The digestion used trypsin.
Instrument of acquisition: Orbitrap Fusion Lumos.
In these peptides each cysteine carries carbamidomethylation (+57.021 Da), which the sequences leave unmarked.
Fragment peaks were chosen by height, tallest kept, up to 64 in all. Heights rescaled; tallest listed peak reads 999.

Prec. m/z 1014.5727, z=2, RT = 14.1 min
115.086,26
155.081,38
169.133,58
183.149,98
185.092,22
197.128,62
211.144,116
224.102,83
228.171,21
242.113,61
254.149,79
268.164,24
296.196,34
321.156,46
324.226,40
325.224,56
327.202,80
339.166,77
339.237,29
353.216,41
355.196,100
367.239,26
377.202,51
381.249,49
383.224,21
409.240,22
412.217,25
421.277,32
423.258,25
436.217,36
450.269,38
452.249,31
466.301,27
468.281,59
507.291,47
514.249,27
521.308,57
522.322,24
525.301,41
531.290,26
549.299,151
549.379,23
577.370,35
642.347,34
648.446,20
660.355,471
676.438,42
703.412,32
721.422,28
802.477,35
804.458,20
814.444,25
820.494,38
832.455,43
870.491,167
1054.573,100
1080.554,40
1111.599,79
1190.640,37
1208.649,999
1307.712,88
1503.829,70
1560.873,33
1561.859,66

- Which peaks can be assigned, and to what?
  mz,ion
377.202,y3
660.355,y6
870.491,y8
1054.573,y10
1111.599,y11
1208.649,y12
1307.712,y13
1503.829,y15
242.113,b3
355.196,b4
468.281,b5
525.301,b6
721.422,b8
820.494,b9
642.347,y6-18
1190.640,y12-18
224.102,b3-18
450.269,b5-18
507.291,b6-18
703.412,b8-18
802.477,b9-18
327.202,a4
155.081,int GP
169.133,int PV-28
183.149,int PL-28
185.092,int SP
197.128,int PV
211.144,int PL
254.149,int GPV
268.164,int LGP
296.196,int PVV
324.226,int PLL
339.166,int PGPS
353.216,int GPVV
381.249,int PLLG
436.217,int PGPSP
514.249,int PSVTE
549.299,int PGPSPI
577.370,int PLLGPV

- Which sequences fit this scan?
  GSPLLGPVVPGPSPIPSVTEK (prob. 99%)

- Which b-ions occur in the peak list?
  b3, b4, b5, b6, b8 and b9.

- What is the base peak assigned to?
  You are looking at y12 at m/z 1208.649, which corresponds to the last 12 residues (PGPSPIPSVTEK), charge 1+.